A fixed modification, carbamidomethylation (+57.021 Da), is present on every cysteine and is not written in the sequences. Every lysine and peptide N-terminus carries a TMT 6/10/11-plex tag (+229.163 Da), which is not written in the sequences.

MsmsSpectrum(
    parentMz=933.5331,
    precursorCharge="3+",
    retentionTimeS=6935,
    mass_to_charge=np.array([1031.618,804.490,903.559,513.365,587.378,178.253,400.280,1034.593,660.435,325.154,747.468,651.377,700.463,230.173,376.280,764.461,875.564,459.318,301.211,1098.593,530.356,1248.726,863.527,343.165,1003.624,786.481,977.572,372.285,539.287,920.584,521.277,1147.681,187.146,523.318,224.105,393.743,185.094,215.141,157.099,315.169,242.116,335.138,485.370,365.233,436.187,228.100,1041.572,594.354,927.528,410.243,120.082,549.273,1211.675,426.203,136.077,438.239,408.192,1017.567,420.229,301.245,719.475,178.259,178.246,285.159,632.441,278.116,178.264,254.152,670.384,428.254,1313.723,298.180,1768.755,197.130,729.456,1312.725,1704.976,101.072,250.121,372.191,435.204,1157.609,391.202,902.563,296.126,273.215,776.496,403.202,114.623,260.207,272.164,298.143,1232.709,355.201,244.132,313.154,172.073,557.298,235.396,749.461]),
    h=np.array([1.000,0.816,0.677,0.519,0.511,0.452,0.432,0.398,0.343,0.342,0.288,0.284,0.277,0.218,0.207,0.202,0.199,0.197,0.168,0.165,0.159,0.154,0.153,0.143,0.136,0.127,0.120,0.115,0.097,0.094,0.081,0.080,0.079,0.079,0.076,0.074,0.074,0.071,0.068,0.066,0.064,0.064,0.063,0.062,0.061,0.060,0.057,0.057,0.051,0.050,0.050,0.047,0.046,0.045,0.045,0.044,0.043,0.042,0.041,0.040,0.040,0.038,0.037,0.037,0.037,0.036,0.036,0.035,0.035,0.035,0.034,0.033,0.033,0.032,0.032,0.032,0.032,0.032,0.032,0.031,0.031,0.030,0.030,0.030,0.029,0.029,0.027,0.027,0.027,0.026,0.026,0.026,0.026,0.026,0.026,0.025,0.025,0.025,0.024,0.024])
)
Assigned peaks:
- 376.280: y1 +K
- 523.318: y2 +M(ox)
- 594.354: y3 +A
- 651.377: y4 +G
- 764.461: y5 +L
- 927.528: y6 +Y
- 1041.572: y7 +N
- 1098.593: y8 +G
- 1211.675: y9 +L
- 1312.725: y10 +T
- 301.211: b1 +A
- 400.280: b2 +V
- 513.365: b3 +I
- 660.435: b4 +F
- 747.468: b5 +S
- 804.490: b6 +G
- 903.559: b7 +V
- 1031.618: b8 +Q
- 459.318: y2-CH4SO
- 530.356: y3-CH4SO
- 587.378: y4-CH4SO
- 700.463: y5-CH4SO
- 863.527: y6-CH4SO
- 977.572: y7-CH4SO
- 1034.593: y8-CH4SO
- 1147.681: y9-CH4SO
- 1248.726: y10-CH4SO
- 1017.567: y18-H2O 2+
- 729.456: b5-H2O
- 786.481: b6-H2O
- 273.215: a1
- 372.285: a2
- 485.370: a3
- 632.441: a4
- 719.475: a5
- 776.496: a6
- 875.564: a7
- 1003.624: a8
- 157.099: internal GV
- 172.073: internal GN
- 185.094: internal PS
- 187.146: internal TI-CO
- 197.130: internal TI-H2O
- 215.141: internal TI
- 224.105: internal PSG-H2O
- 242.116: internal PSG
- 244.132: internal SGV
- 250.121: internal NY-CO
- 254.152: internal GTI-H2O
- 272.164: internal GTI
- 278.116: internal NY
- 285.159: internal GVQ
- 313.154: internal QPS
- 335.138: internal GNY
- 343.165: internal PSGT
- 372.191: internal SGVQ
- 391.202: internal NYL
- 557.298: internal PSGTIT
- 101.072: imm(Q)
- 120.082: imm(F)
- 136.077: imm(Y)
- 230.173: whole tag
- 1313.723: y10 isotope
Ranked matches:
1) AVIFSGVQPSGTITLGNYLGAM(ox)K [99%]
Modified residues: oxidation on M22
Formula: C121[13C]8H210N28[15N]2O36S
Monoisotopic mass: 2797.5454 Da
Bonds covered: 18 of 22
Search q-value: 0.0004
Observed mass: 2797.577 Da

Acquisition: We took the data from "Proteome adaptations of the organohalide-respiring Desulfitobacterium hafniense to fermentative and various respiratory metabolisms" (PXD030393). The sample under study is from Desulfitobacterium hafniense DCB-2. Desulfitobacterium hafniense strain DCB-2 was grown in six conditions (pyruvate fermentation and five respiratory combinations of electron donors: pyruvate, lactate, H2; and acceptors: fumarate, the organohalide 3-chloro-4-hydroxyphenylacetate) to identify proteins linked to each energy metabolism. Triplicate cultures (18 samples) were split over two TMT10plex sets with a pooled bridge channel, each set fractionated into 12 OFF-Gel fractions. Sample conditions: strain: DCB-2; material: cells; extract: OFF-Gel peptide fraction; fraction: 12. Protease for the digest: trypsin. The fragmentation method was HCD, and the measurements were made on Orbitrap Fusion Lumos.